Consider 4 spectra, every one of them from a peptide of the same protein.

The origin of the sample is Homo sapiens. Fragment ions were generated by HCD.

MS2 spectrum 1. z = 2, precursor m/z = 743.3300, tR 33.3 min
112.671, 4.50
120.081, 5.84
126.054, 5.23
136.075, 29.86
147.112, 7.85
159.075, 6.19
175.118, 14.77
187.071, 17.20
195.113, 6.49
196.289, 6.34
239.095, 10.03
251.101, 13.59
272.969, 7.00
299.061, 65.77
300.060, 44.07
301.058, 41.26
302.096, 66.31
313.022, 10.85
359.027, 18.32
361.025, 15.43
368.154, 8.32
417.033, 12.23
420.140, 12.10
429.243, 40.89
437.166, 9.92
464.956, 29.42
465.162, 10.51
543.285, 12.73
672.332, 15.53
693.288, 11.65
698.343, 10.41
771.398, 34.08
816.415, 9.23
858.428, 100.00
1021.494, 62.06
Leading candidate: GEDYYSVENPANK (almost certain, 99%)
Ions assigned:
imm(Y): 136.075
y1: 147.112
a2: 159.075
b2: 187.071
YS internal: 251.101
b3: 302.096
y4: 429.243
a4: 437.166
b4: 465.162
y5: 543.285
y6: 672.332
y7: 771.398
y8: 858.428
y9: 1021.494

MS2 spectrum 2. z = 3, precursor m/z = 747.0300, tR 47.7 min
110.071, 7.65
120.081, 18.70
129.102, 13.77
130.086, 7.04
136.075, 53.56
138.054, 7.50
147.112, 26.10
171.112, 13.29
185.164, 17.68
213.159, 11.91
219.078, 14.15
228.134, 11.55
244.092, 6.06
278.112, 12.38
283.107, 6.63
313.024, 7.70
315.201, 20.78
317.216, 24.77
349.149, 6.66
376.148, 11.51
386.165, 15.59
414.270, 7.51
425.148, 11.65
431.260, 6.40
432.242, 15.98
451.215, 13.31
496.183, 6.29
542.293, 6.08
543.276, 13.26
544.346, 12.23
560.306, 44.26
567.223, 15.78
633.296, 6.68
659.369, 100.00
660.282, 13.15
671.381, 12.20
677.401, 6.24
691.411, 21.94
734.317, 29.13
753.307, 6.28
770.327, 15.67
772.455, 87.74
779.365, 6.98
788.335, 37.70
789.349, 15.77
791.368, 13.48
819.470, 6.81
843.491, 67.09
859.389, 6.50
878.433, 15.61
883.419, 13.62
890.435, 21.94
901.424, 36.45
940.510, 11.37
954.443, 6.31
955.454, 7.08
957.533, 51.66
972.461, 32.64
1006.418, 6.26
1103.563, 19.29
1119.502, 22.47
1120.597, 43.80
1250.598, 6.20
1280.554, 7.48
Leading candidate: LGGSSEEQIAM(ox)YNALVQDGIK (almost certain, 99%)
Ions assigned:
y1-H2O: 129.102
y1-NH3: 130.086
imm(Y): 136.075
y1: 147.112
b2: 171.112
LV-CO internal: 185.164
LV internal: 213.159
AM(ox) internal: 219.078
b3: 228.134
QD internal: 244.092
YN internal: 278.112
y3: 317.216
YNA internal: 349.149
M(ox)YN internal: 425.148
y4: 432.242
AM(ox)YN internal: 496.183
y5-H2O: 542.293
y5-NH3: 543.276
y5: 560.306
y6: 659.369
b7: 660.282
b8-H2O: 770.327
y7: 772.455
b8: 788.335
y8: 843.491
b9-H2O: 883.419
b9: 901.424
y9-NH3: 940.510
b10-H2O: 954.443
b10-H2O 13C: 955.454
y9: 957.533
b10: 972.461
y10-NH3: 1103.563
b11: 1119.502
y10: 1120.597
y11-NH3: 1250.598

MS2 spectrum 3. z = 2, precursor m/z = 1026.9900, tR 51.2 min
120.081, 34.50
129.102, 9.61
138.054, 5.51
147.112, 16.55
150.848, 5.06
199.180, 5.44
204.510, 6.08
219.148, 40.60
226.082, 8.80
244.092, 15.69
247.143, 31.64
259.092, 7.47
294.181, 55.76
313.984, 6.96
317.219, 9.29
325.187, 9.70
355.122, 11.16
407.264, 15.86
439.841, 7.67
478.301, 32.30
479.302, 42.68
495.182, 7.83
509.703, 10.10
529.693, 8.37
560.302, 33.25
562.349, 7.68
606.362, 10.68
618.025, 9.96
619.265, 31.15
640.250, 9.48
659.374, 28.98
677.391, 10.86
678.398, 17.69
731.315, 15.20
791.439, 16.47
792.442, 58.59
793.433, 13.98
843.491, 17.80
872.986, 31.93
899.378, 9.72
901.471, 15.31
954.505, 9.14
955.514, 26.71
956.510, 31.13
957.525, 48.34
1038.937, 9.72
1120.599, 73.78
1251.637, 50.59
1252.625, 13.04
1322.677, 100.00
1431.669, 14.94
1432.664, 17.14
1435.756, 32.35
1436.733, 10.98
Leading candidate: GSSEEQIAMYNALVQDGIK (highly likely, 90%)
Ions assigned:
y1-H2O: 129.102
y1: 147.112
y3: 317.219
y5: 560.302
y6: 659.374
b7: 731.315
y8: 843.491
y9: 957.525
y10: 1120.599
y11: 1251.637
y12: 1322.677
y13: 1435.756

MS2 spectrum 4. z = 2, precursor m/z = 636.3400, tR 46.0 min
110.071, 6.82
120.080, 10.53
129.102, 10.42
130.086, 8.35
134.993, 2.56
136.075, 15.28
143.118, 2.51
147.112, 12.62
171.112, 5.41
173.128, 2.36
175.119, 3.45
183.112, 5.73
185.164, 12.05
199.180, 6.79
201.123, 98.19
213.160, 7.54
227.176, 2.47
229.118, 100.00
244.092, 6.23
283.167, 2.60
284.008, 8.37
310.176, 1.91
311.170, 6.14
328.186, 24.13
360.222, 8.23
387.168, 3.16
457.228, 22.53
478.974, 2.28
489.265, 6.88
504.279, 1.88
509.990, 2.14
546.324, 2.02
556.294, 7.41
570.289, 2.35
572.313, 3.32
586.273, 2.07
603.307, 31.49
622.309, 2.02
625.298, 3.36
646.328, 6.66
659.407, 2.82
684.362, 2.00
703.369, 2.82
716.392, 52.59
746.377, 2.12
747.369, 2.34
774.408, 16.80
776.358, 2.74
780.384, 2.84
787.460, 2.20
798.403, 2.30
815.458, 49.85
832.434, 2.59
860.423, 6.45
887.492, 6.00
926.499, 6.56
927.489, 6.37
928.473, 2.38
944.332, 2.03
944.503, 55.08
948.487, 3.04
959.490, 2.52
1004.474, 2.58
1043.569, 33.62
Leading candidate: DIVEVINENVK (highly likely, 90%)
Ions assigned:
y1-H2O: 129.102
y1-NH3: 130.086
y1: 147.112
IV-CO internal: 185.164
a2: 201.123
IV internal: 213.160
b2: 229.118
NE internal: 244.092
b3-H2O: 310.176
b3: 328.186
y3: 360.222
b4: 457.228
y4: 489.265
b5: 556.294
y5: 603.307
y6: 716.392
y7: 815.458
y8-H2O: 926.499
y8: 944.503
y9: 1043.569

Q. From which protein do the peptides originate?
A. Interleukin-1 receptor type 1 (IL1R1, P14778).

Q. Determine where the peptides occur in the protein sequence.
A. GEDYYSVENPANK (275-287), DIVEVINENVK (435-445), LGGSSEEQIAMYNALVQDGIK (464-484), GSSEEQIAMYNALVQDGIK (466-484).

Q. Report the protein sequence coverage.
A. 8% of the sequence (45 out of 569 residues).